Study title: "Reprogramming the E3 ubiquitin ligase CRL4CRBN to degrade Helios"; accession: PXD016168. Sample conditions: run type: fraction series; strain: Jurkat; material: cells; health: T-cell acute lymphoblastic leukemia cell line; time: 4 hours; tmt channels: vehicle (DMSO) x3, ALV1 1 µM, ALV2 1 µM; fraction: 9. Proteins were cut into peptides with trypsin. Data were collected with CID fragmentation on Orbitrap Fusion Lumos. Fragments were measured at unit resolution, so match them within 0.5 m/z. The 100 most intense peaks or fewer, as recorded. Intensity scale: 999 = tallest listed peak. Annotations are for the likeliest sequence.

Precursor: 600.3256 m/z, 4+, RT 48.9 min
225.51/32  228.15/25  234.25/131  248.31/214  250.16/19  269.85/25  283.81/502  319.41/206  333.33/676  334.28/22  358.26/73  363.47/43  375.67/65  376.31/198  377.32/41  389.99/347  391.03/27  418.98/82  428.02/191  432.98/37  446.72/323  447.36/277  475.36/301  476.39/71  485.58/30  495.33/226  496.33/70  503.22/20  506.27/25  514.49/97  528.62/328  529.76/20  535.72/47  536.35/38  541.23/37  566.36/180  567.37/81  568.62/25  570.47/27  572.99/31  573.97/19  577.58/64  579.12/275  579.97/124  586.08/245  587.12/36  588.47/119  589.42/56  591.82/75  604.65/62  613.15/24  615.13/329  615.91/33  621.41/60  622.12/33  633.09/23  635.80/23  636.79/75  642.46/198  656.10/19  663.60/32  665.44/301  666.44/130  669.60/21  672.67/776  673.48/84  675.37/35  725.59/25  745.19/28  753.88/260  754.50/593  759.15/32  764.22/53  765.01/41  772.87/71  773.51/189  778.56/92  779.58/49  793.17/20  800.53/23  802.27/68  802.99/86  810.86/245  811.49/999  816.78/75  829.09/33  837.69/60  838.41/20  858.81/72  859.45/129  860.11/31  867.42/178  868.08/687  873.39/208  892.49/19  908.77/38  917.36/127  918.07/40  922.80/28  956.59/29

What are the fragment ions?
376.31 is y1 +K[+229.1629]; 475.36 is y2 +V; 588.47 is y3 +L; 725.59 is y4 +H; 428.02 is y5^2 +E; 615.13 is y9^2; 672.67 is y10^2 +D; 753.88 is y11^2 +Y; 810.86 is y12^2 +N; 867.42 is y13^2 +I; 917.36 is y14^2 +V; 495.33 is b2 +[+229.1629]-QH; 248.31 is b2^2; 566.36 is b3 +A; 283.81 is b3^2; 665.44 is b4 +V; 333.33 is b4^2; 778.56 is b5 +I; 389.99 is b5^2; 892.49 is b6 +N; 446.72 is b6^2; 528.62 is b7^2 +Y; 586.08 is b8^2 +D; 377.32 is y1 iso1; 476.39 is y2 iso1; 496.33 is b2 iso1; 567.37 is b3 iso1; 589.42 is y3 iso1; 666.44 is b4 iso1; 779.58 is b5 iso1

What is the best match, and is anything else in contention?
[+229.1629]-QHAVINYDASTDEHLVK[+229.1629]
How sure: 99%